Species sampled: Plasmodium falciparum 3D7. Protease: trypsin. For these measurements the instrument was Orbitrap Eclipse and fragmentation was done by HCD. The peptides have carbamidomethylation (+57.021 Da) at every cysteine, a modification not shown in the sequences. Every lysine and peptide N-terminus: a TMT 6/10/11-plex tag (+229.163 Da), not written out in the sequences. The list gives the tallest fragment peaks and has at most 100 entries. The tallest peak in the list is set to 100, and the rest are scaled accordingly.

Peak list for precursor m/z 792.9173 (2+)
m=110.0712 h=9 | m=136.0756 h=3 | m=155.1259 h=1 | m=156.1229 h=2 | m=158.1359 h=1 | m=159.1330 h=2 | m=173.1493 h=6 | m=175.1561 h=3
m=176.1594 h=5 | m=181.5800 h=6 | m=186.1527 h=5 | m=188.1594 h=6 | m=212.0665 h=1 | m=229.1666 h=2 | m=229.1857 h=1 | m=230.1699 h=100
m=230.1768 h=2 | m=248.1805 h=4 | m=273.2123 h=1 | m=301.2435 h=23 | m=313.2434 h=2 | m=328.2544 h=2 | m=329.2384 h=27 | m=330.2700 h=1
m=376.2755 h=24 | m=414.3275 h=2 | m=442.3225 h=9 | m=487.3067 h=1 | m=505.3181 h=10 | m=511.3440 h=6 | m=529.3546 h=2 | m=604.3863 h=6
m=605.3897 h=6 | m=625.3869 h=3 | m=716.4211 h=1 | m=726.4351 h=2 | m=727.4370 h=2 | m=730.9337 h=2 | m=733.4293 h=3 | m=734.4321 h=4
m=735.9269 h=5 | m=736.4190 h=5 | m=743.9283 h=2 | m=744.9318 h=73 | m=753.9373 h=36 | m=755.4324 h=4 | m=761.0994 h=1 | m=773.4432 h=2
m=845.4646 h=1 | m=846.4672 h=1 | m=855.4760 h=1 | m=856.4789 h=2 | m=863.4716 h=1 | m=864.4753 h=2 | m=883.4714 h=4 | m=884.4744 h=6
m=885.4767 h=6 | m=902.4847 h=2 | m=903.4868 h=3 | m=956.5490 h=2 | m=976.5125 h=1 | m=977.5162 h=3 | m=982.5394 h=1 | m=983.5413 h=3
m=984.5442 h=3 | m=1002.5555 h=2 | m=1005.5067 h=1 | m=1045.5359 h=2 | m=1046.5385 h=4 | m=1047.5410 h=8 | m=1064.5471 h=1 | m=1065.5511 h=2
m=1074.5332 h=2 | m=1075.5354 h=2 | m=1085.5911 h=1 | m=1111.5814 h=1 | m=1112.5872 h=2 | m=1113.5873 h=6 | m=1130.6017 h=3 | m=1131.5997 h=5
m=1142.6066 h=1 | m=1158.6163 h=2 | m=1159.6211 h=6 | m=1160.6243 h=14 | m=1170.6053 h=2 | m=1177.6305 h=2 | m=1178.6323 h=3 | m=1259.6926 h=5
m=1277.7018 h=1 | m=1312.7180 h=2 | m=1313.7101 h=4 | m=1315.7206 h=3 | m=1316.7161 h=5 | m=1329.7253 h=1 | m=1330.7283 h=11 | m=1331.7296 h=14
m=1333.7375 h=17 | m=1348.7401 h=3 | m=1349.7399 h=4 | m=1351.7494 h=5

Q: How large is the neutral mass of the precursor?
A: 1583.820 Da, i.e. (m/z − 1.00728) × 2.

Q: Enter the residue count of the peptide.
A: Residue count: 9.

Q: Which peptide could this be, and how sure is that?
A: VLS(+79.97)NEEVEK
P(correct): 0.99

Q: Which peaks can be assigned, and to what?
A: 230.1699: tag ion, 301.2435: a1, 329.2384: b1, 376.2755: y1, 414.3275: a2, 442.3225: b2, 487.3067: y2-H2O, 505.3181: y2, 511.3440: b3-H3PO4, 604.3863: y3, 625.3869: b4-H3PO4, 733.4293: y4, 743.9283: precursor-H3PO4 2+, 883.4714: b6-H3PO4, 976.5125: y6, 982.5394: b7-H3PO4, 1045.5359: y7-H3PO4, 1111.5814: b8-H3PO4, 1158.6163: y8-H3PO4

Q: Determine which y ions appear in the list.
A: y1, y2, y3, y4 and y6.